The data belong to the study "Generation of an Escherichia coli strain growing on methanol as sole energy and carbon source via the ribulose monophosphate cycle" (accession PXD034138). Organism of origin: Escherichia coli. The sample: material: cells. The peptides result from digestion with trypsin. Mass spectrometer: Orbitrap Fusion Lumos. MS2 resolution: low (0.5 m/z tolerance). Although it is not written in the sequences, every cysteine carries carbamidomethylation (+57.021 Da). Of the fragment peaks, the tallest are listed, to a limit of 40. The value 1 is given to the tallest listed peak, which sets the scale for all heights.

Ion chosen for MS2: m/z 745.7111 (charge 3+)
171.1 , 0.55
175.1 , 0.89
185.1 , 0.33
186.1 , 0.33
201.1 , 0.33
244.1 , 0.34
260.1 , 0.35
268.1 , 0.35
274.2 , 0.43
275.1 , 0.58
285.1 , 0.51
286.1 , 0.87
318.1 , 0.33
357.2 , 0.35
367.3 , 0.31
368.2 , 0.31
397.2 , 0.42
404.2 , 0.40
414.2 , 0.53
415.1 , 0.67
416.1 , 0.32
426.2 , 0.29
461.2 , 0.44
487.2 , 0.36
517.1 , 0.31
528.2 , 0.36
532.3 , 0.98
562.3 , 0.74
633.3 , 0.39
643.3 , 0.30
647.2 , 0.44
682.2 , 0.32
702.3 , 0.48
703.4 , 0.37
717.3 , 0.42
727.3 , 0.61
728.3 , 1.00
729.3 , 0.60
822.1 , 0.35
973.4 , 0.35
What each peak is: 175.1 -> y1; 260.1 -> a3
Best candidate: SAEQMLADYAPLNKVDSARR, 55%